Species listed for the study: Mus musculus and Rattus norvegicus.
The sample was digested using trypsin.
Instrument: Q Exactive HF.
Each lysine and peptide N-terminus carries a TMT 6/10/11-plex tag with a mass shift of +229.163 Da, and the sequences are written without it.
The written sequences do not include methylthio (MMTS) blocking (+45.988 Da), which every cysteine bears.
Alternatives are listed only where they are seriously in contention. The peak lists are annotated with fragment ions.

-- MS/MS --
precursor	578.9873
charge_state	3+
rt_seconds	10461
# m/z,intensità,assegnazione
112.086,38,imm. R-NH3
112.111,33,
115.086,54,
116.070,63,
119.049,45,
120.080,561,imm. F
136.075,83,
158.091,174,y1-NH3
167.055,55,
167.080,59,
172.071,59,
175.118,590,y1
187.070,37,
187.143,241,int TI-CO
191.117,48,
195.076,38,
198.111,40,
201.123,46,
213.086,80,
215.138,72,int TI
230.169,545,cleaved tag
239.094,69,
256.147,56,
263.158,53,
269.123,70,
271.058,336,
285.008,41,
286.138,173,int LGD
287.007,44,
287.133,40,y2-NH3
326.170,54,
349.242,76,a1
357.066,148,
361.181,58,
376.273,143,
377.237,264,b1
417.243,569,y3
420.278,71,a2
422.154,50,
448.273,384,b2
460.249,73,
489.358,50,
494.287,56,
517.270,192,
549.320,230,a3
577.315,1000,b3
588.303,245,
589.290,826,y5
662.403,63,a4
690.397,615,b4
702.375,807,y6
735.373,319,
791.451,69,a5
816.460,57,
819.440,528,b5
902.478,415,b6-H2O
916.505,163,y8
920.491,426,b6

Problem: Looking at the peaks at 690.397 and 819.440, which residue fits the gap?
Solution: Delta = 129.043; match: glutamate (E) (residue mass 129.043).

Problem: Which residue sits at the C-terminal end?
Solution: Arginine [R].

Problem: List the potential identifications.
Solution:
- FAELETILGDIER (prob. 99%)

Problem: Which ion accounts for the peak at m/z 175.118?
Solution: The annotation at m/z 175.118 is y1, which stands for the last residue (R), charge 1+.

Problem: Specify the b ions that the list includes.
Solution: b1, b2, b3, b4, b5 and b6.

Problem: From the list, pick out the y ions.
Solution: y1, y3, y5, y6 and y8.